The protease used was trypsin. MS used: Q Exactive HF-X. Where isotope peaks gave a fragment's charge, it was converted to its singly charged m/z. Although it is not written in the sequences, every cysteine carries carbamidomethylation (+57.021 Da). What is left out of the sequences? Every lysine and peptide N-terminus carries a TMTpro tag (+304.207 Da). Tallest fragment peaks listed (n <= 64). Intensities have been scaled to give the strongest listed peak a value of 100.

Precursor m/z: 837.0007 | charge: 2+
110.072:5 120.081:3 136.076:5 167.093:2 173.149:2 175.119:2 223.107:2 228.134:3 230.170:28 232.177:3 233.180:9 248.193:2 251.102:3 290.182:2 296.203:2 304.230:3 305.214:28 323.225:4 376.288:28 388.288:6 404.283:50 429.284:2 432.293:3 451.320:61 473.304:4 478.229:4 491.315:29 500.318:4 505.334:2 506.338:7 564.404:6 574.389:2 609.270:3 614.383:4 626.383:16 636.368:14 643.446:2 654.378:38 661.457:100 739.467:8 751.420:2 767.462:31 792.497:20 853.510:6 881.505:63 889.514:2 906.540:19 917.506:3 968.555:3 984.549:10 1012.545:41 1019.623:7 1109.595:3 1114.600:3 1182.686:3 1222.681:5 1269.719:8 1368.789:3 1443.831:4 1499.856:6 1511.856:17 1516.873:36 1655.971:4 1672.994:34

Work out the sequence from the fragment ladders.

The precursor has m/z 837.0007 and charge 2+, which gives a neutral mass of 1671.987 Da.

Reading the y ions from the C-terminus, with water plus a proton (19.018) as the start:
y1 451.320: +432.302 = K(+304.21)
y2 564.404: +113.084 = L/I
y3 661.457: +97.053 = P
y4 792.497: +131.040 = M
y5 906.540: +114.043 = N
y6 1019.623: +113.083 = L/I
y7 1182.686: +163.063 = Y
y8 1269.719: +87.033 = S
MH+ minus the last y ion: 403.28 = V with the terminal +304.21

Starting from a proton (1.007), the b series reads from the N-terminus:
b1 404.283: +403.276 = V with the terminal +304.21
b2 491.315: +87.032 = S
b3 654.378: +163.063 = Y
b4 767.462: +113.084 = L/I
b5 881.505: +114.043 = N
b6 1012.545: +131.040 = M
b7 1109.595: +97.050 = P
b8 1222.681: +113.086 = L/I
From the final b ion to the full peptide (MH+, water subtracted): 432.30 = K(+304.21)

Result: VSYINMPIK, 1671.988 Da (calculated). The mass differences alone cannot distinguish L from I.

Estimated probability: 99%
Peaks accounted for: 451.320 -> y1, 564.404 -> y2, 661.457 -> y3, 792.497 -> y4, 906.540 -> y5, 1019.623 -> y6, 1182.686 -> y7, 1269.719 -> y8, 404.283 -> b1, 491.315 -> b2, 654.378 -> b3, 767.462 -> b4, 881.505 -> b5, 1012.545 -> b6, 1109.595 -> b7, 1222.681 -> b8, 643.446 -> y3-H2O, 889.514 -> y5-NH3, 473.304 -> b2-H2O, 636.368 -> b3-H2O, 376.288 -> a1, 626.383 -> a3, 739.467 -> a4, 853.510 -> a5, 984.549 -> a6, 1672.994 -> parent, 223.107 -> SY-CO internal, 228.134 -> IN internal, 251.102 -> SY internal, 478.229 -> SYIN internal, 136.076 -> imm Y, 305.214 -> tag ion